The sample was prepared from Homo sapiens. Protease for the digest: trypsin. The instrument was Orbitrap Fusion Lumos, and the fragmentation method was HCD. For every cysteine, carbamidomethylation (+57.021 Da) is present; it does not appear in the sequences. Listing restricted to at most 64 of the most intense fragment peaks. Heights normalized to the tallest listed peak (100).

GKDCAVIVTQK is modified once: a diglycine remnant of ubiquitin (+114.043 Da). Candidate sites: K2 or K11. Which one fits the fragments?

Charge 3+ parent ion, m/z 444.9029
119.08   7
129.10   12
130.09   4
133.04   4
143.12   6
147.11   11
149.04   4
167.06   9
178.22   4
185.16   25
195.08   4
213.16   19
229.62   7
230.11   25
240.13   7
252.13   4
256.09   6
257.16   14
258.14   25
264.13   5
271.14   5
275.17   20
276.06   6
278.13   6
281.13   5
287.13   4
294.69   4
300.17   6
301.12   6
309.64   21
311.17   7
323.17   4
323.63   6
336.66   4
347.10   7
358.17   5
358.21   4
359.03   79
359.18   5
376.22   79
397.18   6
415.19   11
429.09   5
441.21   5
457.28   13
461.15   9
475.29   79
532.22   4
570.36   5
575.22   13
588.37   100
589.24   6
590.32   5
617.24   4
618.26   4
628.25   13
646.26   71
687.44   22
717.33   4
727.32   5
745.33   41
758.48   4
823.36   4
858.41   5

The site is K2: GK(gg)DCAVIVTQK. y3 at 376.22, y4 at 475.29 and y5 at 588.37 will fit K2 but will not fit K11.

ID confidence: very high, 99%
Fragment annotation:
* 147.11 = y1
* 275.17 = y2
* 376.22 = y3
* 475.29 = y4
* 588.37 = y5
* 294.69 = y5++
* 687.44 = y6
* 758.48 = y7
* 300.17 = b2
* 415.19 = b3
* 575.22 = b4
* 646.26 = b5
* 323.63 = b5++
* 745.33 = b6
* 858.41 = b7
* 129.10 = y1-H2O
* 130.09 = y1-NH3
* 257.16 = y2-H2O
* 258.14 = y2-NH3
* 358.21 = y3-H2O
* 457.28 = y4-H2O
* 570.36 = y5-H2O
* 397.18 = b3-H2O
* 628.25 = b5-H2O
* 727.32 = b6-H2O
* 717.33 = a6
* 185.16 = int VI-CO
* 213.16 = int VI
* 230.11 = int TQ
* 276.06 = int DC
* 347.10 = int DCA
* 358.17 = int K(gg)D
* 589.24 = int K(gg)DCA
* 133.04 = immonium C(cam)